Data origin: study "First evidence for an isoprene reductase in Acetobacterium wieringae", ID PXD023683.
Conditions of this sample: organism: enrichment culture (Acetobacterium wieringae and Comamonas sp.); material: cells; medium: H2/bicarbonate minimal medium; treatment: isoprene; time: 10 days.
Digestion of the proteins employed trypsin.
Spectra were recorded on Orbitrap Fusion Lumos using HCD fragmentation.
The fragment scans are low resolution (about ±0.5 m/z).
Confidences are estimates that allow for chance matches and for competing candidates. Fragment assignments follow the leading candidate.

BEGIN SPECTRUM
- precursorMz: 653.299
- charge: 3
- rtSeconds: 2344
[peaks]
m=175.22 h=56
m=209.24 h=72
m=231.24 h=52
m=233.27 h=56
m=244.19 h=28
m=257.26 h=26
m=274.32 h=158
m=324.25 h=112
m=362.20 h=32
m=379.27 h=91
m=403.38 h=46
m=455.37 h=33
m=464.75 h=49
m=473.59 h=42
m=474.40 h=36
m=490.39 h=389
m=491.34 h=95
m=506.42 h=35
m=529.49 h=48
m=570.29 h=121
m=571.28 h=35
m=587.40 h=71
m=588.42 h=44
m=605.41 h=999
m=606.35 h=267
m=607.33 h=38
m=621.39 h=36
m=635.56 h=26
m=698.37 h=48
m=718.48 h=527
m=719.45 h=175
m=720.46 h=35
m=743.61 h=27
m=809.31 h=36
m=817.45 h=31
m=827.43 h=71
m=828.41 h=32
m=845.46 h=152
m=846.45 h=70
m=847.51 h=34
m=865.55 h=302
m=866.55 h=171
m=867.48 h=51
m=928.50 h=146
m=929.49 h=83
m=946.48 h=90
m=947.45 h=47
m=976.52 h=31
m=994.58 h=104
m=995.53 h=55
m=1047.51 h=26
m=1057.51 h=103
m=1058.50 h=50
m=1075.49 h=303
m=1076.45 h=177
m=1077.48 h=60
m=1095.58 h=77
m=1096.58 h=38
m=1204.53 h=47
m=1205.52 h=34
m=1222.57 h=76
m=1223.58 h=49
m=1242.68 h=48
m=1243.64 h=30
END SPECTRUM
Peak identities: 175.22 is y1 | 274.32 is y2 | 403.38 is y3 | 490.39 is y4 | 605.41 is y5 | 718.48 is y6 | 865.55 is y7 | 994.58 is y8 | 1095.58 is y9 | 1242.68 is y10 | 743.61 is y12^2+ | 257.26 is y2-NH3 | 587.40 is y5-H2O | 209.24 is b2-H2O | 324.25 is b3-H2O | 570.29 is b5-H2O | 698.37 is b6-H2O | 845.46 is b7-H2O | 946.48 is b8-H2O | 1075.49 is b9-H2O | 1222.57 is b10-H2O | 491.34 is y4 isotope | 571.28 is b5-H2O isotope | 606.35 is y5 isotope | 719.45 is y6 isotope | 995.53 is y8 isotope | 1076.45 is b9-H2O isotope | 1096.58 is y9 isotope | 1243.64 is y10 isotope
Call: EPDMDKFTEFLDSEVR
Chance of being right: 99%
Mods: none | Molecular formula: C85H128N20O31S | Calculated monoisotopic mass: 1956.8775 Da | Cleavages seen: 11 of 15 | Order taken from the database: E1-M4, D5-K6